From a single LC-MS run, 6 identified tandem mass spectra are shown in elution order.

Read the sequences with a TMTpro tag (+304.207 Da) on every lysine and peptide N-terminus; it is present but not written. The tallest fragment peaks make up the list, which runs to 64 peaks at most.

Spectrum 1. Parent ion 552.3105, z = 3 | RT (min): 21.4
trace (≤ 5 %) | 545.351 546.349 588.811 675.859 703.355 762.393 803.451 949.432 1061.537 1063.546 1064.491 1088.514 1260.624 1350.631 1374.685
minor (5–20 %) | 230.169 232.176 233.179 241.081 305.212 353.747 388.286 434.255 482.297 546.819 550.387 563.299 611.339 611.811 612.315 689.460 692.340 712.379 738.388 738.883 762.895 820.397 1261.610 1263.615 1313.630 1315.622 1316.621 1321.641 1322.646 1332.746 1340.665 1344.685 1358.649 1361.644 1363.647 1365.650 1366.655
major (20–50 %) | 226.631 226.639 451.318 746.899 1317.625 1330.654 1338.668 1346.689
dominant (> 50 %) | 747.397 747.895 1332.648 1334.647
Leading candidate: EEEQERVK
Assignment confidence: strong
Modifications: only the fixed ones
Calculated monoisotopic mass: 1653.9183 Da
Cleavages seen: 7 of 7
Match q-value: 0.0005
Species: Mus musculus
Ion assignments: 305.21 is whole tag, 353.75 is y3(2+), 434.26 is b1, 451.32 is y1, 482.30 is y5(2+), 546.82 is y6(2+), 550.39 is y2, 563.30 is b2, 611.34 is y7(2+), 689.46 is y3-17, 692.34 is b3, 820.40 is b4, 949.43 is b5, 1088.51 is b6-17

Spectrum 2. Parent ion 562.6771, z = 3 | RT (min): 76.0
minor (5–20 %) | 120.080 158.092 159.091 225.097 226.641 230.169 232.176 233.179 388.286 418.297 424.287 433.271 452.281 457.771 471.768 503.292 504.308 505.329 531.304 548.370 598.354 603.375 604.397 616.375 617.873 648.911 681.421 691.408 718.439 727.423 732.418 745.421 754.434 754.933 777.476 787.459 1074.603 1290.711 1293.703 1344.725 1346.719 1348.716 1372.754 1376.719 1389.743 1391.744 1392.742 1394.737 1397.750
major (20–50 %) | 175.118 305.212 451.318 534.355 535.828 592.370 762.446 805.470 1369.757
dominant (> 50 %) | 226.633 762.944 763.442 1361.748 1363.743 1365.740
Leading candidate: FGKELIQSR
Assignment confidence: strong
Modifications: only the fixed ones
Calculated monoisotopic mass: 1685.0121 Da
Cleavages seen: 6 of 8
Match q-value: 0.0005
Species: Mus musculus
Ion assignments: 120.08 is imm(F), 158.09 is y1-17, 175.12 is y1, 305.21 is whole tag, 424.29 is a1, 452.28 is b1, 503.29 is y4, 535.83 is b4(2+), 592.37 is b5(2+), 616.38 is y5, 617.87 is y8(2+), 648.91 is b6(2+), 745.42 is y6

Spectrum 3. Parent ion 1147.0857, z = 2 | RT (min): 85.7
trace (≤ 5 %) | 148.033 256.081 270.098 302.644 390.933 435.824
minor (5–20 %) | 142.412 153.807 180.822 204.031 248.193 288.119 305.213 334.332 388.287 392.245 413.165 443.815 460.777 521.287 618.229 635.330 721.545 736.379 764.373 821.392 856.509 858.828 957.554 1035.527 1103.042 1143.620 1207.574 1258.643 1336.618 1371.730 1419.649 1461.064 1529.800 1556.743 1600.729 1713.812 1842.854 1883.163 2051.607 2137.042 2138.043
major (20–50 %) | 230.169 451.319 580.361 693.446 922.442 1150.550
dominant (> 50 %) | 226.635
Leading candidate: SENEGTLDGETYIEK
Assignment confidence: very strong
Modifications: only the fixed ones
Calculated monoisotopic mass: 2292.1618 Da
Cleavages seen: 14 of 14
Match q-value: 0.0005
Species: Mus musculus
Ion assignments: 288.12 is EGT internal, 305.21 is whole tag, 392.25 is b1, 451.32 is y1, 521.29 is b2, 580.36 is y2, 635.33 is b3, 693.45 is y3, 736.38 is a4, 764.37 is b4, 821.39 is b5, 856.51 is y4, 922.44 is b6, 957.55 is y5, 1035.53 is b7, 1143.62 is y7, 1150.55 is b8, 1207.57 is b9, 1258.64 is y8, 1336.62 is b10, 1371.73 is y9, 1419.65 is b11-18, 1529.80 is y11, 1600.73 is b12, 1713.81 is b13, 1842.85 is b14

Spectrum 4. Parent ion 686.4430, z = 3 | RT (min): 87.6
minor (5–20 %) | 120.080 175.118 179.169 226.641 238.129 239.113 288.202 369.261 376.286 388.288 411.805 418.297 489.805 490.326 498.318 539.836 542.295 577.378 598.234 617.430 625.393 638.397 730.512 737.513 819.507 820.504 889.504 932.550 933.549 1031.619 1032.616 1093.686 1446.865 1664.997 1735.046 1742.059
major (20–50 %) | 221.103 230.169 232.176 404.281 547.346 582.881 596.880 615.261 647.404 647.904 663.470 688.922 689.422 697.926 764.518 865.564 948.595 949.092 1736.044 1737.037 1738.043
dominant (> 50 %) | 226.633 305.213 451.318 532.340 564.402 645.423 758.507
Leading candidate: KIENVTTVLK
Assignment confidence: very strong
Modifications: only the fixed ones
Calculated monoisotopic mass: 2056.3078 Da
Cleavages seen: 8 of 9
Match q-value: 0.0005
Species: Mus musculus
Ion assignments: 305.21 is whole tag, 369.26 is b1(2+), 451.32 is y1, 490.33 is b3(2+), 547.35 is b4(2+), 564.40 is y2, 596.88 is b5(2+), 638.40 is b6-18(2+), 647.40 is b6(2+), 663.47 is y3, 688.92 is b7-18(2+), 689.42 is b7-18(2+) 13C, 697.93 is b7(2+), 737.51 is b1, 764.52 is y4, 865.56 is y5, 1093.69 is b4

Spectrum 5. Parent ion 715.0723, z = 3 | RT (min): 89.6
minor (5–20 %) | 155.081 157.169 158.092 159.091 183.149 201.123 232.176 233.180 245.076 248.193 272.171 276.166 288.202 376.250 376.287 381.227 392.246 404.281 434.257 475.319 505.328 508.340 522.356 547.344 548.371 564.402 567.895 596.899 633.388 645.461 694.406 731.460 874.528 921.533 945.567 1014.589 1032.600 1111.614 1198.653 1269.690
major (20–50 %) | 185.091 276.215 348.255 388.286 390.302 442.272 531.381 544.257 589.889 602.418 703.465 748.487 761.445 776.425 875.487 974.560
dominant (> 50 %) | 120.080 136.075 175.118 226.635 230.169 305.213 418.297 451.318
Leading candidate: LSQQIASHVVSTATQLR
Assignment confidence: very strong
Modifications: only the fixed ones
Calculated monoisotopic mass: 2142.2082 Da
Cleavages seen: 12 of 16
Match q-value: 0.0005
Species: Mus musculus
Ion assignments: 158.09 is y1-17, 175.12 is y1, 288.20 is y2, 305.21 is whole tag, 390.30 is a1, 418.30 is b1, 505.33 is b2, 633.39 is b3, 761.45 is b4, 776.43 is y7, 874.53 is b5, 875.49 is y8, 945.57 is b6, 974.56 is y9, 1014.59 is b7-18, 1032.60 is b7, 1111.61 is y10, 1198.65 is y11, 1269.69 is y12

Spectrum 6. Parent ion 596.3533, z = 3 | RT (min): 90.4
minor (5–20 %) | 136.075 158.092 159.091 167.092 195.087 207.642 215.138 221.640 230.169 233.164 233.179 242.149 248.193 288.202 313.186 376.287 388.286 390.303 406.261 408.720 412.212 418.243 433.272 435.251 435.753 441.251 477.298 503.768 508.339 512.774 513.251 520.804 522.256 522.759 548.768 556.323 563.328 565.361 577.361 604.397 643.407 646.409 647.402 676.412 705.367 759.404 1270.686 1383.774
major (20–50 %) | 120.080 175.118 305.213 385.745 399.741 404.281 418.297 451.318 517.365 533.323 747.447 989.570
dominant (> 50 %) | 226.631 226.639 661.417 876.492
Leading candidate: VISGHLEALQFLR
Assignment confidence: very strong
Modifications: only the fixed ones
Calculated monoisotopic mass: 1786.0426 Da
Cleavages seen: 11 of 12
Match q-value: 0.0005
Species: Mus musculus
Ion assignments: 120.08 is imm(F), 158.09 is y1-17, 167.09 is GH-28 internal, 175.12 is y1, 195.09 is GH internal, 242.15 is LQ internal, 288.20 is y2, 305.21 is whole tag, 313.19 is ALQ internal, 376.29 is a1, 399.74 is b5(2+), 404.28 is b1, 418.24 is y3-17, 517.37 is b2, 520.80 is b7(2+), 556.32 is b8(2+), 563.33 is y4, 604.40 is b3, 643.41 is b4-18, 661.42 is b4, 676.41 is y5, 747.45 is y6, 876.49 is y7, 989.57 is y8, 1270.69 is y11, 1383.77 is y12

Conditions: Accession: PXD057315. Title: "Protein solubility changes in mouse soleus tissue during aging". The sample originates from Mus musculus. Sample conditions: run type: fraction series; material: soleus muscle; fraction: 30. Proteolysis: trypsin. Mass spectrometer Orbitrap Exploris 480, fragmentation HCD.